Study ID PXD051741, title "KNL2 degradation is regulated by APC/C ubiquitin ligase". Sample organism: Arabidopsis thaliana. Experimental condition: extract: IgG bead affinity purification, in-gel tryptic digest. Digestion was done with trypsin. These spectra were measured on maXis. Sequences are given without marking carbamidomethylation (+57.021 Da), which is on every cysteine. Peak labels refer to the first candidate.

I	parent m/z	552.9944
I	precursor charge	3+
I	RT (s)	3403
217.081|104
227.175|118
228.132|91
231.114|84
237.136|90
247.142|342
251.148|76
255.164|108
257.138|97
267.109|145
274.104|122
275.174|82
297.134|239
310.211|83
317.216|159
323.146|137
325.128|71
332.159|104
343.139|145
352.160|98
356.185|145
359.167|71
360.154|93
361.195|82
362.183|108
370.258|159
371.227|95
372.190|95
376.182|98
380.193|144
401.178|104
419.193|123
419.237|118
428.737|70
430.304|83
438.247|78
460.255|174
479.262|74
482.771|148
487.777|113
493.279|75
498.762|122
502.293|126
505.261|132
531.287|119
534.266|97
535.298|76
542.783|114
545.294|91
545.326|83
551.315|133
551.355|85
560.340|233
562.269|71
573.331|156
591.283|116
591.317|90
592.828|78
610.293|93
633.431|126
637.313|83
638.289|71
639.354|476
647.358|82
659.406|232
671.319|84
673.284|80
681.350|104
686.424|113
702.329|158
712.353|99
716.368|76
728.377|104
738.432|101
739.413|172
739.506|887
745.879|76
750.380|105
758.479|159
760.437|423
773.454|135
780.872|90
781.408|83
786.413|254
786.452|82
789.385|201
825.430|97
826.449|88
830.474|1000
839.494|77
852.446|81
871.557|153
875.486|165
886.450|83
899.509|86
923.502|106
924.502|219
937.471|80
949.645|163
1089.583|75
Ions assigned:
mz,ion
786.413,b(7)
560.340,y(6)
659.406,y(7)
758.479,y(8)
871.557,y(9)
371.227,y(8)-NH3 2+
228.132,b(2)
899.509,b(8)
Candidate peptides: {"VQLNPAYLVVGTAAIK": "90%"}
Calculated monoisotopic mass: 1655.9610 Da; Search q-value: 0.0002